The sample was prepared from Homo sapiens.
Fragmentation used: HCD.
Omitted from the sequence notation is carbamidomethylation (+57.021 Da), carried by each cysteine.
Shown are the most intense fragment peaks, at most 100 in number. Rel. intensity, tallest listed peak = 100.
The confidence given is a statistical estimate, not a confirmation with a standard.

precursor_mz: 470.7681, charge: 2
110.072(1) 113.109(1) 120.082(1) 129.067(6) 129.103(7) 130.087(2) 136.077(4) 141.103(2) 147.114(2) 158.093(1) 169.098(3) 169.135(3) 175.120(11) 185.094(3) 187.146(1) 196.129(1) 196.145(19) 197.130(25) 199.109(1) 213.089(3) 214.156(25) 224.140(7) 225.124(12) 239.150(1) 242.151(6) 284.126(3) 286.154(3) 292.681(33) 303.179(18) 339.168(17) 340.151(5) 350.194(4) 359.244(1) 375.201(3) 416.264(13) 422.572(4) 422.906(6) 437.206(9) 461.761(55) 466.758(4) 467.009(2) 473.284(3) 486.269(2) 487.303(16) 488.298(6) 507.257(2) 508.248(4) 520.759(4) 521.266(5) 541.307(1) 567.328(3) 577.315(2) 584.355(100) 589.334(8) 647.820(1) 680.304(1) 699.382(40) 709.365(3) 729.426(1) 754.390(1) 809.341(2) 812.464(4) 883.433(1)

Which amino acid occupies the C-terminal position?
R (arginine).

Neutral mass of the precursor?
939.522 Da, found by subtracting 1.00728 from the m/z and multiplying the difference by 2.

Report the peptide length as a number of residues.
It contains 8 residues.

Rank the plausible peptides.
{"QIDPAIQR": "99%"}

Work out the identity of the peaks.
141.103 = int(PA-CO), 158.093 = y1-NH3, 169.098 = int(PA), 175.120 = y1, 185.094 = int(DP-CO), 213.089 = int(DP), 214.156 = a2, 224.140 = b2-H2O, 225.124 = b2-NH3, 242.151 = b2, 284.126 = int(DPA), 286.154 = y2-NH3, 292.681 = y5++, 303.179 = y2, 339.168 = b3-H2O, 340.151 = b3-NH3, 350.194 = y6++, 416.264 = y3, 437.206 = b4-NH3, 461.761 = precursor-H2O++, 487.303 = y4, 507.257 = b5-H2O, 508.248 = b5-NH3, 567.328 = y5-NH3, 584.355 = y5, 699.382 = y6, 812.464 = y7

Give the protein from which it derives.
Keratin, type II cytoskeletal 6B (KRT6B, P04259), residues 151 to 158; it is shared, with other genes numbering 1.

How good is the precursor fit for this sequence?
m/z (calc) = 470.7642; error = +8.4 ppm.

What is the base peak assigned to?
m/z 584.355 corresponds to y5, i.e. the last 5 residues (PAIQR), charge 1+.

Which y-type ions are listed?
y1, y2, y3, y4, y5, y6 and y7.